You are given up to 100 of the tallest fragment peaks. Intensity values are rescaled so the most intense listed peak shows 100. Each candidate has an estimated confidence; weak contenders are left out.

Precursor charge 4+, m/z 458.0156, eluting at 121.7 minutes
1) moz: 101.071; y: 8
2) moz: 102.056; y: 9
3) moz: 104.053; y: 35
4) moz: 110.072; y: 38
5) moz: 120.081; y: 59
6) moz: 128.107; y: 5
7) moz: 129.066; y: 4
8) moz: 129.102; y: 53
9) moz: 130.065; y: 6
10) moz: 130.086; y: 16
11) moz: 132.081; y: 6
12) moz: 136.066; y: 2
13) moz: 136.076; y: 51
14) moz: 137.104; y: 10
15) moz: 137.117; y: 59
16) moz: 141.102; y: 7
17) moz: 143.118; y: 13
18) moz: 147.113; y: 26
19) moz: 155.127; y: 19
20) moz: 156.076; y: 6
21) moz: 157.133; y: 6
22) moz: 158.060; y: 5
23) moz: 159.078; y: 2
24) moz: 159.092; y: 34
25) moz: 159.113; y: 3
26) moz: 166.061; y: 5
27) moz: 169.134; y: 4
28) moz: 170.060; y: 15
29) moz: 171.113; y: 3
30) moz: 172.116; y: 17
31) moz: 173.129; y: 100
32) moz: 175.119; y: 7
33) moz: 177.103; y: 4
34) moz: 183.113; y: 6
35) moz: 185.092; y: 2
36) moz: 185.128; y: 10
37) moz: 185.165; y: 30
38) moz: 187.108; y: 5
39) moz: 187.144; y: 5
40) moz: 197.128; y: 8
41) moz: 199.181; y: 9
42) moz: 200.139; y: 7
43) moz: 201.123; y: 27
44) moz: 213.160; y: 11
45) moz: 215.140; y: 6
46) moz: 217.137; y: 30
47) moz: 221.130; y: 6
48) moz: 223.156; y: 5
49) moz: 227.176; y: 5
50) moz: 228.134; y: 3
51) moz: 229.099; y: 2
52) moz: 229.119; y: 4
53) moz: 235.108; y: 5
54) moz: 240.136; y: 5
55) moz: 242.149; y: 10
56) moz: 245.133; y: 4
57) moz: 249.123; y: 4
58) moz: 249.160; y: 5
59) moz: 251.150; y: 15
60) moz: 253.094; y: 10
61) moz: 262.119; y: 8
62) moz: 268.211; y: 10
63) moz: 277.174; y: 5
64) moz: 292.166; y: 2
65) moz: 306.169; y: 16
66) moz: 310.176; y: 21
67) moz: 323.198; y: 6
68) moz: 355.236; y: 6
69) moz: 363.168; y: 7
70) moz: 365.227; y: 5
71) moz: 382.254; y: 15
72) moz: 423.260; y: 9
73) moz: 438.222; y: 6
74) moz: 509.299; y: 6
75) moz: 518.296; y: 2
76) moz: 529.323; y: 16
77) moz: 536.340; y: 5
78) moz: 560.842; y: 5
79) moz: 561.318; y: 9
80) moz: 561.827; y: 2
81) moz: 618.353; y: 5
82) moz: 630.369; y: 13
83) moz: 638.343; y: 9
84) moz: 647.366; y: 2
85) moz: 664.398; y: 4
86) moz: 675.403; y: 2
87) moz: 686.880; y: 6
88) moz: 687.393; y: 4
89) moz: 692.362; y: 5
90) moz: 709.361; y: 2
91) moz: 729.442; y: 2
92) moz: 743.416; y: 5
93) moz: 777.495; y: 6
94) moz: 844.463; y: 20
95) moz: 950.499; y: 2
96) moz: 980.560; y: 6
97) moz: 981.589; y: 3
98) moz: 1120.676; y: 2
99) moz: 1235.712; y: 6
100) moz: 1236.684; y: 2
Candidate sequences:
1) MLVLHN[Deamidated]SQKLQILYK (confidence 98%)
Modifications: deamidation on N6 | Molecular formula: C84H141N21O22S | Theoretical neutral mass: 1828.0281 Da | Share of listed intensity explained: 31% | Bonds covered: 11 of 14 | Protein: Glycine N-acyltransferase-like protein 2 (GLYATL2, Q8WU03) | Location: 1-15 | Taxon: Homo sapiens | Residues the ladder does not order: M1-L2, S7-K9
Peak assignments:
m/z 101.071: Imm-Q
m/z 104.053: Imm-M
m/z 110.072: Imm-H
m/z 129.102: y(1)-18
m/z 130.086: y(1)-17
m/z 136.076: Imm-Y
m/z 147.113: y(1)
m/z 217.137: a(2)
m/z 245.133: b(2)
m/z 292.166: y(2)-18
m/z 310.176: y(2)
m/z 355.236: internal LQI
m/z 423.260: y(3)
m/z 518.296: internal QILY
m/z 536.340: y(4)
m/z 560.842: y(9)^2+
m/z 618.353: y(10)^2+
m/z 638.343: b(11)-18^2+
m/z 647.366: y(5)-17
m/z 664.398: y(5)
m/z 686.880: y(11)^2+
m/z 709.361: b(6)
m/z 743.416: y(12)^2+
m/z 777.495: y(6)
m/z 1120.676: y(9)
m/z 1235.712: y(10)

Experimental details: The sample material stems from Homo sapiens. Sample details: material: breast tumour tissue (FFPE) spiked with super-SILAC mix. Digested with trypsin. Fragmentation used: HCD.